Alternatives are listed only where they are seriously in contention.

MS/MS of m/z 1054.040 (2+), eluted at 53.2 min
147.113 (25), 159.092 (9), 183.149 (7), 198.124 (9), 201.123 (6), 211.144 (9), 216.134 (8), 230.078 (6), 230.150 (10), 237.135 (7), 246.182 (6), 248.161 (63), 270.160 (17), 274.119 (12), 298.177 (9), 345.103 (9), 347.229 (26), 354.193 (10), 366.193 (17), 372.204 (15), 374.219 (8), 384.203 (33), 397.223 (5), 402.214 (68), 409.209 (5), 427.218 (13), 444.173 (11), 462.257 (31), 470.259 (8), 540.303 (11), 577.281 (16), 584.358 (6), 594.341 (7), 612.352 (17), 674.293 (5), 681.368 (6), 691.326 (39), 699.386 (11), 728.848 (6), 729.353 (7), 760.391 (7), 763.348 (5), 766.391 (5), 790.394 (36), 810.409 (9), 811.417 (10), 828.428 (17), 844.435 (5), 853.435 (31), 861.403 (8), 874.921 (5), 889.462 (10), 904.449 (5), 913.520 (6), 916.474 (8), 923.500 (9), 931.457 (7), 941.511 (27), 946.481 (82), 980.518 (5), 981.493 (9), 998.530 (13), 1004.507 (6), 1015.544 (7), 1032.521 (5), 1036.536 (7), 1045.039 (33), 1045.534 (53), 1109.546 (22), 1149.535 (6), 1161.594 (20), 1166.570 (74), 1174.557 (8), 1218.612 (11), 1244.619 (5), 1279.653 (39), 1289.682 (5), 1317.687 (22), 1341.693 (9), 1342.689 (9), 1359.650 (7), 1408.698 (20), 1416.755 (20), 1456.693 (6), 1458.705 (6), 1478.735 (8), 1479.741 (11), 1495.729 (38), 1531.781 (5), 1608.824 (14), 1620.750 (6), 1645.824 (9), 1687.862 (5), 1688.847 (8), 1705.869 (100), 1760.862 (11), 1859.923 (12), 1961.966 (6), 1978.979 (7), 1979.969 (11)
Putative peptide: KSWPLSELGYGVVNDDVTK
Confidence: almost certain, 99%
Elemental formula: C95H147N23O31; Monoisotopic mass: 2106.0633 Da; Intensity explained: 83%; Protein match: Threonine synthase (thrC, A0A6L9JS78); Residues the ladder does not order: none
Labelled peaks:
1705.869  y16
946.481  y9
1166.570  y11
402.214  b3
248.161  y2
1045.534  precursor-NH3++
1279.653  y12
691.326  y6
1495.729  y14
790.394  y7
1045.039  precursor-H2O++
384.203  b3-H2O
853.435  y16++
462.257  y4
941.511  b8
347.229  y3
147.113  y1
1317.687  b12
1109.546  y10
1161.594  b10
1416.755  b13
1408.698  y13
828.428  b7
612.352  b5
577.281  y5
1608.824  y15
998.530  b9
427.218  internal PLSE
274.119  internal SW
1859.923  b17
1760.862  b16
444.173  internal VNDD
1979.969  y18 M+1
699.386  b6
540.303  internal PLSEL
1218.612  b11
230.150  y2-H2O
889.462  y8
159.092  W immonium
923.500  b8-H2O
345.103  internal NDD
1645.824  b15
298.177  internal PLS
810.409  b7-H2O
198.124  b2-H2O
211.144  internal PL
1688.847  y16-NH3
374.219  a3
216.134  b2
183.149  internal PL-CO
1978.979  y18
594.341  b5-H2O
230.078  internal ND
1961.966  y18-NH3
1149.535  y11-NH3
584.358  a5
913.520  a8
201.123  internal LS
681.368  b6-H2O
980.518  b9-H2O
1289.682  a12
1687.862  y16-H2O
397.223  internal WPL
844.435  y16-H2O++
674.293  y6-NH3

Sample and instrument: The sample was prepared from Photorhabdus laumondii. Proteins were proteolysed with trypsin. Spectra from Q Exactive.